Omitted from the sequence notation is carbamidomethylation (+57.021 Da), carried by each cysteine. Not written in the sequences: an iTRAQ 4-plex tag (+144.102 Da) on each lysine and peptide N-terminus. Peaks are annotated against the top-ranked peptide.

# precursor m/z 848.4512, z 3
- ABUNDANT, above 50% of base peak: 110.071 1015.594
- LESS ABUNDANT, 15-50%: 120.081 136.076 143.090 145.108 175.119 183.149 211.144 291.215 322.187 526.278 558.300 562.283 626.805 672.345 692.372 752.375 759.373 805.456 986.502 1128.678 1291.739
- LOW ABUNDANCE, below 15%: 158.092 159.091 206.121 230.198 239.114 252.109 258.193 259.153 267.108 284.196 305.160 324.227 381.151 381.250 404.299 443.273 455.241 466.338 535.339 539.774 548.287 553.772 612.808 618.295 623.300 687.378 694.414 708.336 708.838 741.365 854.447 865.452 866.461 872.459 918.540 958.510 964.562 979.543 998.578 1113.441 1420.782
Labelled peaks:
175.119 → y1
322.187 → y2
692.372 → y6
805.456 → y7
918.540 → y8
1015.594 → y9
1128.678 → y10
1291.739 → y11
1420.782 → y12
258.193 → b1
443.273 → b3
558.300 → b4
672.345 → b5
759.373 → b6
872.459 → b7
986.502 → b8
562.283 → b9^2
626.805 → b10^2
708.336 → b11^2
158.092 → y1-17
305.160 → y2-17
741.365 → b6-18
854.447 → b7-18
553.772 → b9-17^2
618.295 → b10-17^2
230.198 → a1
958.510 → a8
183.149 → internal-LP-28
211.144 → internal-LP
239.114 → internal-HE-28
252.109 → internal-NH
267.108 → internal-HE
284.196 → internal-ILG
324.227 → internal-LPI
381.151 → internal-NHE
381.250 → internal-PILG
110.071 → immonium H
120.081 → immonium F
136.076 → immonium Y
145.108 → whole tag
708.838 → b11^2 isotope
Proposed peptide: IANDNSLNHEYLPILGLAEFR
Confidence: very high
Formula: C112[13C]3H179N30[15N]O34
Source protein: Aspartate aminotransferase, cytoplasmic (Got1, P05201)
Protein's organism: Mus musculus
Observed mass: 2542.332 Da
Stretches of unproven order: A2-N3, G16-E19

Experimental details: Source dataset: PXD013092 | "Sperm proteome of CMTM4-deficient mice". The specimen is from Mus musculus. Sample details: material: sperm; itraq mix: Cmtm4 knockout and wild type. Proteins were subjected to digestion with trypsin. Acquisition instrument: Q Exactive.